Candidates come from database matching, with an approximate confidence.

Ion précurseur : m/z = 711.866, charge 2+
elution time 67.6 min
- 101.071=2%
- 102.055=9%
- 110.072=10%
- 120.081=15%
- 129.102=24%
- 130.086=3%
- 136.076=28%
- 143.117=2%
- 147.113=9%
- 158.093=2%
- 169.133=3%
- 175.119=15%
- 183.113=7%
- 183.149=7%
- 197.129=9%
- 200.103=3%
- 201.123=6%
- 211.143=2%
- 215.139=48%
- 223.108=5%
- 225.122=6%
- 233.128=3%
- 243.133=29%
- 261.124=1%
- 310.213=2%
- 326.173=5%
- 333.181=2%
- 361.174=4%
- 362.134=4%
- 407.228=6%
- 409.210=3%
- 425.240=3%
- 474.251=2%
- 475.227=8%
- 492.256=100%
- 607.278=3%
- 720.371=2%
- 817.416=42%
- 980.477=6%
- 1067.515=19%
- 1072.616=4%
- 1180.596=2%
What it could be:
1. ELISYPLDPYGR	99%
Modified residues: none | Elemental formula: C66H99N15O20 | Bond coverage: 8 of 11 | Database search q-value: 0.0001 | Residues whose order the peaks leave open: E1-L2, P9-G11
Annotated peaks:
492.256 y4
215.139 a2
817.416 y7
243.133 b2
136.076 Imm-Y
1067.515 y9
175.119 y1
102.055 a1
475.227 y4-NH3
183.149 int(PL-CO)
183.113 int(IS-H2O)
225.122 b2-H2O
201.123 int(IS)
980.477 y8
326.173 int(PLD)
607.278 y5
409.210 y7^2+
425.240 b4-H2O
233.128 int(YP-CO)
1180.596 y10
211.143 int(PL)
158.093 y1-NH3
720.371 y6
261.124 int(YP)

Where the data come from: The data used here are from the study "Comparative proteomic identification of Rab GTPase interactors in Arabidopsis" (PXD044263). The sample is from Arabidopsis thaliana. Protease used: trypsin. Tandem mass spectra were obtained on Q Exactive.